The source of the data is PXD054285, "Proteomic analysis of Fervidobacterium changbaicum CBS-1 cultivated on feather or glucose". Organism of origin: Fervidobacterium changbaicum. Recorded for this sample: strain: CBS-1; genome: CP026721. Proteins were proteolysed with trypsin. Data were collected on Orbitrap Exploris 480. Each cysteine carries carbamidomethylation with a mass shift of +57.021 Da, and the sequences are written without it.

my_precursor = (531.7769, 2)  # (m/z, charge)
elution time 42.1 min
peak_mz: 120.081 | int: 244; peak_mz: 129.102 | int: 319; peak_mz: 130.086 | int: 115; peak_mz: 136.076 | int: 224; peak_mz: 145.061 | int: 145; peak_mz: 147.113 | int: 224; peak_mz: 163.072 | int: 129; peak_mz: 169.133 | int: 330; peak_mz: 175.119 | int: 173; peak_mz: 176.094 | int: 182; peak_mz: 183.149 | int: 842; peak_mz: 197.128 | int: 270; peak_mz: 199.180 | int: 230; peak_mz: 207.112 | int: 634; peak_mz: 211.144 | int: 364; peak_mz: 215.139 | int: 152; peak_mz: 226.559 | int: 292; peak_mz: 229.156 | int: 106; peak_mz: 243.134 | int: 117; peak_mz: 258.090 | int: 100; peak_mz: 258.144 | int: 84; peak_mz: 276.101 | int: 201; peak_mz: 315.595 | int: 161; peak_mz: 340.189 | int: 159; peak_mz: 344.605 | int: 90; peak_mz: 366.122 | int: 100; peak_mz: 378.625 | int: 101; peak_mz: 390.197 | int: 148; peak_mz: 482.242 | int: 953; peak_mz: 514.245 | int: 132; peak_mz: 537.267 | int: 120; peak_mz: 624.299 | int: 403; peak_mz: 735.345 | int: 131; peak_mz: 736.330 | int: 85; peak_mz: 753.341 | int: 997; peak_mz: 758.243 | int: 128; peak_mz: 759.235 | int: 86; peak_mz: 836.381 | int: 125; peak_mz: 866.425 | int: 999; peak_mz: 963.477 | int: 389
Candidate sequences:
#1 VPLESFNEK: 99%
Modifications: none
Chemical formula: C48H75N11O16
Monoisotopic mass: 1061.5393 Da
Explained intensity: 67%
Cleavages seen: 7 of 8
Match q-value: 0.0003
Source protein: Glycine--tRNA ligase beta subunit (glyS, A0ABX5QR21)
Position in protein: 331-339
Organism: Fervidobacterium changbaicum
Measured neutral mass: 1061.539 Da
Order not fixed by the main ion series: N7-E8
Assigned peaks:
ion	m/z
imm F	120.081
y1-H2O	129.102
y1-NH3	130.086
y1	147.113
a2	169.133
internal-PL-CO	183.149
b2	197.128
internal-PL	211.144
internal-LE-CO	215.139
internal-LE	243.134
y2-H2O	258.144
internal-PLE	340.189
y3	390.197
y8++	482.242
y4	537.267
y5	624.299
y6	753.341
y7	866.425
y8	963.477